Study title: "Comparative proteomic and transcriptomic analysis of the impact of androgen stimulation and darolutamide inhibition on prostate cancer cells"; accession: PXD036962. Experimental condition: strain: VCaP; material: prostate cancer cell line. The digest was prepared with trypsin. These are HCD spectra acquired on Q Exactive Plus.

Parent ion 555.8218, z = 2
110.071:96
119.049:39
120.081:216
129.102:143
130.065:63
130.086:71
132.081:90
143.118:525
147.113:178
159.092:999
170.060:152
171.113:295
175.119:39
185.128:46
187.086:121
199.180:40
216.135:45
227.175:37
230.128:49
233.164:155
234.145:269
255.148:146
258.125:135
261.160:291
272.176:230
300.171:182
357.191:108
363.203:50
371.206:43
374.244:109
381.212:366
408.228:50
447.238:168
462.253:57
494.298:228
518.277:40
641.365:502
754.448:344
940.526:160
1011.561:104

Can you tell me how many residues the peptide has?
Residue count: 9.

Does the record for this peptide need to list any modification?
Negative.

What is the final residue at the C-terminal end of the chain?
Residue: lysine (K).

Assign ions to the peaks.
147.113 -> y1; 234.145 -> y2; 381.212 -> y3; 494.298 -> y4; 641.365 -> y5; 754.448 -> y6; 940.526 -> y7; 1011.561 -> y8; 171.113 -> b2; 357.191 -> b3; 129.102 -> y1-H2O; 130.086 -> y1-NH3; 216.135 -> y2-H2O; 363.203 -> y3-H2O; 462.253 -> y7-NH3^2+; 143.118 -> a2; 230.128 -> internal-AW-CO; 233.164 -> internal-LF-CO; 258.125 -> internal-AW; 261.160 -> internal-LF; 272.176 -> internal-WL-CO; 300.171 -> internal-WL; 371.206 -> internal-AWL; 374.244 -> internal-LFL; 408.228 -> internal-FLF; 447.238 -> internal-WLF; 518.277 -> internal-AWLF; 120.081 -> imm. F; 159.092 -> imm. W

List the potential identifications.
1) VAWLFLFSK (confidence 99%)

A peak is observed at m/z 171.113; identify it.
The peak at m/z 171.113 is the ion b2, which here means the first 2 residues (VA), charge 1+.

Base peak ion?
The m/z 159.092 peak is imm. W, meaning the immonium ion of tryptophan.

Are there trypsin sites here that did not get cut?
None.

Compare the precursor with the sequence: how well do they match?
theoretical_mz=555.8210; error=+1.5 ppm.